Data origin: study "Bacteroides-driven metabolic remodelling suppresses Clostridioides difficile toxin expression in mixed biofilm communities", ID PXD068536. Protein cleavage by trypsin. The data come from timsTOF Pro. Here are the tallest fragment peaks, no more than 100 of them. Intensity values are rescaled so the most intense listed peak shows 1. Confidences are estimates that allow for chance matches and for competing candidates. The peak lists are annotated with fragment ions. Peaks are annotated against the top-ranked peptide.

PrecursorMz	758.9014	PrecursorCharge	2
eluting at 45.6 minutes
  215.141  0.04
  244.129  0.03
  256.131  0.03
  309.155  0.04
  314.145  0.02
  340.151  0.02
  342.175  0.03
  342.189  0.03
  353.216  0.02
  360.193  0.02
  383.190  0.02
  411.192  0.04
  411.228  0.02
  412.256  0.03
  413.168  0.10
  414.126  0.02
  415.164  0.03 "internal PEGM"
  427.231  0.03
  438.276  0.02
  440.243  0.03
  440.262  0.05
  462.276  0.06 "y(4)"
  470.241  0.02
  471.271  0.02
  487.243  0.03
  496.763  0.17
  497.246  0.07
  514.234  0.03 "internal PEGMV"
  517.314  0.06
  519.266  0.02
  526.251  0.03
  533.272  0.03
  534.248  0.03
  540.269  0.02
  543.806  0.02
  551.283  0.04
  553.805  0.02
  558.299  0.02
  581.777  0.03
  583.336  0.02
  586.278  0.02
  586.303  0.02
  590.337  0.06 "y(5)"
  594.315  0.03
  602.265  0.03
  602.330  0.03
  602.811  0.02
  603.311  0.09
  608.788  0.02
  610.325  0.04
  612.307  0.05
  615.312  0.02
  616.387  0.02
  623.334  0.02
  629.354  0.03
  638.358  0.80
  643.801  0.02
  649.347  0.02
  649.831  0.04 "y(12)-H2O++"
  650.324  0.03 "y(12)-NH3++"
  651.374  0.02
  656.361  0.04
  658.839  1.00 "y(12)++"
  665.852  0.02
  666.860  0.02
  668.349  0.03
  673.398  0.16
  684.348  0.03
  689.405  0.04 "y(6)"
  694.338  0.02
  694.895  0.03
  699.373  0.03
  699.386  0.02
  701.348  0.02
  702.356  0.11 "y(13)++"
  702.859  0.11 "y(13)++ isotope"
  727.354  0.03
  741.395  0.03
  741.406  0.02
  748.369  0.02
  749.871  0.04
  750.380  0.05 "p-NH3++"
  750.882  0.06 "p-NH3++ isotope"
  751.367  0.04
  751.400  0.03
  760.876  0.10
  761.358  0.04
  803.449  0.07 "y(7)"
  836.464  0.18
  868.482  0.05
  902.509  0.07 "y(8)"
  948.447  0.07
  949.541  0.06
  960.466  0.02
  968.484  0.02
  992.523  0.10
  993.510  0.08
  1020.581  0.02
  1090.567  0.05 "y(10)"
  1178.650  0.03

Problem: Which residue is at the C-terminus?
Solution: Lysine, i.e. K.

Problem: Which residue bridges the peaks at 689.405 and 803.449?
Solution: Gap of 114.044 observed, consistent with residue mass 114.043 for asparagine (N).

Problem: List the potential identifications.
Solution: ISPEGMVNVQLMAK
Probability correct: 99%
Further peaks fit a co-eluting peptide: EIPASALYGVQTLR (2+, m/z 759.42): y(4) 517.314, y(6) 673.398, y(7) 836.464, y(9) 1020.581, y(11) 1178.650